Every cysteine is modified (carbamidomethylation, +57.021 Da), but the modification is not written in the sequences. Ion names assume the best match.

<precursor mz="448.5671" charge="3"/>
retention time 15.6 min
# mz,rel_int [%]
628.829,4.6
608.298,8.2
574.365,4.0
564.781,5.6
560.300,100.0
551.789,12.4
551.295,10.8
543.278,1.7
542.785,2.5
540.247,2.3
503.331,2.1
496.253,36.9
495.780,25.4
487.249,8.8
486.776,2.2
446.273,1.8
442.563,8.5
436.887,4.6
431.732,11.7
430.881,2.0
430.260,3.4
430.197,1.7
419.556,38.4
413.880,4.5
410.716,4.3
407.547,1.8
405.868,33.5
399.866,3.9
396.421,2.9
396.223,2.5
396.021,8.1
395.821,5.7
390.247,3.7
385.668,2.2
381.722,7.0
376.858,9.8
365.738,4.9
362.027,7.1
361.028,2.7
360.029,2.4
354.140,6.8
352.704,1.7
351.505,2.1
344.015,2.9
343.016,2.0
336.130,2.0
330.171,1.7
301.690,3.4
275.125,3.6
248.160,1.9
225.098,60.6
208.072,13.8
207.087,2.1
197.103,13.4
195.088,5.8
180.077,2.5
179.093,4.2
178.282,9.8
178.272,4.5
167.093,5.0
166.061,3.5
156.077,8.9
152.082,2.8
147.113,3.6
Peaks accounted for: 147.113 y1+, 197.103 a2+, 207.087 b2-H2O+, 225.098 b2+, 336.130 b3-H2O+, 354.140 b3+, 365.738 y6++, 385.668 b6++, 390.247 y3+, 419.556 y10+++, 430.260 y7++, 442.563 precursor-H2O+++, 486.776 y8-H2O++, 495.780 y8++, 503.331 y4+, 551.295 y9-H2O++, 551.789 y9-NH3++, 560.300 y9++, 574.365 y5+, 628.829 y10++
Best candidate: SHEMERALSRK 99%
Precursor mass error: +1.4 ppm; Share of listed intensity explained: 54%; Protein's organism: Homo sapiens; Neutral mass: 1342.679 Da; Residues whose order the peaks leave open: S9-R10

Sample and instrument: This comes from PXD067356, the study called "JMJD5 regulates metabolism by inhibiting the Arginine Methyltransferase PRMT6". The study covers Homo sapiens and Mus musculus. Recorded for this sample: genotype: JMJD5 catalytically dead mutant. The proteins had been digested by trypsin. The peptide ions were fragmented by HCD; the mass spectrometer was Orbitrap Fusion Lumos.